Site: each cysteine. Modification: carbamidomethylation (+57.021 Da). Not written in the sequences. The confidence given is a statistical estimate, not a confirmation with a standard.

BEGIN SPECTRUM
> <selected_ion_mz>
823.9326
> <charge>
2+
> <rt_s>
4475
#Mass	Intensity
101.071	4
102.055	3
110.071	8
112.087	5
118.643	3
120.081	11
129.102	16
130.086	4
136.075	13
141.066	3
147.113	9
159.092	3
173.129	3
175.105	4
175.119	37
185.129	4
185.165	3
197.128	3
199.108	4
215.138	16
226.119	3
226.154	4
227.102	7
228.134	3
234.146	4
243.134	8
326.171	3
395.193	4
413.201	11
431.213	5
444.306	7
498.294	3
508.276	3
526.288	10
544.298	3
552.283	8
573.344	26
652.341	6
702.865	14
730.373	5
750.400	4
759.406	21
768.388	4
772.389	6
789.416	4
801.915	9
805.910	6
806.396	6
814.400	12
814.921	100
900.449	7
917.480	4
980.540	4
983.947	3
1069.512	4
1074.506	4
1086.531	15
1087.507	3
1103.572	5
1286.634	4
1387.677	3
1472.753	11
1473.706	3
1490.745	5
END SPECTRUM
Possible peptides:
* EITSLWQTDELRR 0.99
Modified residues: none
Chemical formula: C71H115N21O24
Monoisotopic mass: 1645.8424 Da
Precursor error: +5.0 ppm
Order taken from the database: T8-D9, L11-R12
Fragment assignments:
101.071 → imm Q
102.055 → a1
112.087 → imm R-NH3
159.092 → imm W
175.119 → y1
215.138 → a2
243.134 → b2
326.171 → b3-H2O
413.201 → b4-H2O
431.213 → b4
444.306 → y3
526.288 → b5-H2O
544.298 → b5
552.283 → y8²⁺
573.344 → y4
652.341 → y10²⁺
702.865 → y11²⁺
730.373 → b6
750.400 → y12-H2O²⁺
759.406 → y12²⁺
772.389 → y6-NH3
789.416 → y6
814.921 → p-H2O²⁺
900.449 → y7-NH3
917.480 → y7
1074.506 → b9
1086.531 → y8-NH3

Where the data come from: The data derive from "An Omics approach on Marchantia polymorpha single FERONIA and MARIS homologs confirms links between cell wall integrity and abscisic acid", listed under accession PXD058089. The material is from Marchantia polymorpha. The sample: run type: fraction series; material: thallus with rhizoids; pooled conditions: Tak-1, Tak-2, Mpfer-1, Mpmri-1; extract: strong cation exchange fractionation; fraction: SCX fraction 8. The protease used was trypsin. Precursors were fragmented using HCD; instrument: Q Exactive Plus.